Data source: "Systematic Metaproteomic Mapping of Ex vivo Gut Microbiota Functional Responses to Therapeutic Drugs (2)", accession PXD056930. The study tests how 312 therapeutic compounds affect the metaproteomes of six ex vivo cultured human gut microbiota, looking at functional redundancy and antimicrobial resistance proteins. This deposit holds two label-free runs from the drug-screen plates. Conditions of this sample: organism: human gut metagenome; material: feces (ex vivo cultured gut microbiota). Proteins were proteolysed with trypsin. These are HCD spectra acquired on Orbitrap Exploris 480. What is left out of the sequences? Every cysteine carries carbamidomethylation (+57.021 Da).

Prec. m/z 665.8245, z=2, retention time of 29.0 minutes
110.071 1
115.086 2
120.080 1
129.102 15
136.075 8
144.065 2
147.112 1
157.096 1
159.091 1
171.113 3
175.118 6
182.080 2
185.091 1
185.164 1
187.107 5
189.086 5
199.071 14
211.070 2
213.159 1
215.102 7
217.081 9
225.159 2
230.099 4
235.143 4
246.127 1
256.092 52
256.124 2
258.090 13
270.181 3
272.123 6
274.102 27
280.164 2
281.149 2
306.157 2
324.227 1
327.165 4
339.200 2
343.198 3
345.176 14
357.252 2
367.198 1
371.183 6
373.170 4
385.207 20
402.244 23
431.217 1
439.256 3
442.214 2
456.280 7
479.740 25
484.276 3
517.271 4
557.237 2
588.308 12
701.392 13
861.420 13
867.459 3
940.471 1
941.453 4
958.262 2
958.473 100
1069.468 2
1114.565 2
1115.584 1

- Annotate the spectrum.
  175.12 = y1, 402.24 = y4, 517.27 = y5, 588.31 = y6, 701.39 = y7, 861.42 = y8, 431.22 = y8++, 958.47 = y9, 479.74 = y9++, 1114.57 = y11, 217.08 = b2, 274.10 = b3, 373.17 = b4, 940.47 = y9-H2O, 941.45 = y9-NH3, 199.07 = b2-H2O, 256.09 = b3-H2O, 189.09 = a2, 345.18 = a4, 129.10 = internal GV-CO, 157.10 = internal GV, 171.11 = internal GI, 258.09 = internal PC, 442.21 = internal PCIA, 557.24 = internal PCIAD

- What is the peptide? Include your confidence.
  DTGVPCIADGGIR, 99%

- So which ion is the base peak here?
  For m/z 958.473, the assignment is y9: the last 9 residues (PCIADGGIR), charge 1+.

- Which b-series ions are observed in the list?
  b2, b3 and b4.

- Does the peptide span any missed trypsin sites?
  None present.